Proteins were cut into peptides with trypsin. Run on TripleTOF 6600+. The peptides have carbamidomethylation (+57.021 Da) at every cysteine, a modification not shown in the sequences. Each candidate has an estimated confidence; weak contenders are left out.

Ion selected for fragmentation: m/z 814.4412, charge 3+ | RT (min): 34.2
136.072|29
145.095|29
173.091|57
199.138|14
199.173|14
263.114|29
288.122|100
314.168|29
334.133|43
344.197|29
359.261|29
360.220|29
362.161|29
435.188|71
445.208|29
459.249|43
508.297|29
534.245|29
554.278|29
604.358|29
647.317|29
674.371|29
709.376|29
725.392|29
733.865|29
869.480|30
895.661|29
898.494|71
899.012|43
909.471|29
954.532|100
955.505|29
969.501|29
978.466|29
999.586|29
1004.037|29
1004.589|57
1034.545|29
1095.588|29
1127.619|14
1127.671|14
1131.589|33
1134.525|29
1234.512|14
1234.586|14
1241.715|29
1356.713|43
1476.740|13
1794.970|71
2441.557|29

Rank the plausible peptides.
TADFVIPVEIDNQIQHVYVIK (99%)

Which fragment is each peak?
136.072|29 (unknown)
145.095|29 (a2)
173.091|57 (b2)
199.138|14 (unknown)
199.173|14 (unknown)
263.114|29 (unknown)
288.122|100 (b3)
314.168|29 (unknown)
334.133|43 (unknown)
344.197|29 (unknown)
359.261|29 (y3)
360.220|29 (unknown)
362.161|29 (unknown)
435.188|71 (b4)
445.208|29 (unknown)
459.249|43 (unknown)
508.297|29 (unknown)
534.245|29 (b5)
554.278|29 (internal PVEID)
604.358|29 (unknown)
647.317|29 (unknown)
674.371|29 (unknown)
709.376|29 (unknown)
725.392|29 (unknown)
733.865|29 (unknown)
869.480|30 (y7-NH3)
895.661|29 (unknown)
898.494|71 (unknown)
899.012|43 (unknown)
909.471|29 (unknown)
954.532|100 (y16(2+))
955.505|29 (unknown)
969.501|29 (unknown)
978.466|29 (unknown)
999.586|29 (y8)
1004.037|29 (unknown)
1004.589|57 (unknown)
1034.545|29 (unknown)
1095.588|29 (unknown)
1127.619|14 (unknown)
1127.671|14 (y9)
1131.589|33 (unknown)
1134.525|29 (unknown)
1234.512|14 (unknown)
1234.586|14 (unknown)
1241.715|29 (y10)
1356.713|43 (y11)
1476.740|13 (unknown)
1794.970|71 (y15)
2441.557|29 (unknown)

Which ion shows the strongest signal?
That peak, m/z 288.122, is b3: the first 3 residues (TAD), charge 1+.

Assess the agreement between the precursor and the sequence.
The expected m/z is 814.4407, making the error +0.6 ppm.